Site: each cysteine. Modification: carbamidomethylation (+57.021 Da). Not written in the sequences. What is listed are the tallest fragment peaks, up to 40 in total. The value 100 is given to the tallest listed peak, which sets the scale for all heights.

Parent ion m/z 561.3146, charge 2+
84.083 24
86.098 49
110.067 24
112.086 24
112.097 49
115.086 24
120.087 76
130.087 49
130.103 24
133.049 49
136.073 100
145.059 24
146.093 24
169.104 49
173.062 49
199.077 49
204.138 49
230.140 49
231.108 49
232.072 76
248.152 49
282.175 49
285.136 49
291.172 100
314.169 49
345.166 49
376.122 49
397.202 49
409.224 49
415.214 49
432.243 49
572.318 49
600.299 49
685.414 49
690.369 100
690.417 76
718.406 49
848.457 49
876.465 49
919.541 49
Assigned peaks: 409.224 y3, 690.369 y6, 432.243 b3, 876.465 b7, 415.214 b3-NH3, 86.098 L/I immonium, 112.086 R-NH3 immonium, 136.073 Y immonium
Suggested sequence: QFRPAIYAR (good)
Formula: C52H80N16O12 | Calculated mass: 1120.6142 Da | Explained intensity: 23% | Bonds covered: 3 of 8 | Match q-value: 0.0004

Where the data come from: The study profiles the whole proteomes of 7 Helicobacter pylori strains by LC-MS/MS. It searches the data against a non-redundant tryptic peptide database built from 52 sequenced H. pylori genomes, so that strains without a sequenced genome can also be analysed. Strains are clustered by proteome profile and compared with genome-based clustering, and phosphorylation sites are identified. The sample: organism: Helicobacter pylori. The digesting enzyme was trypsin.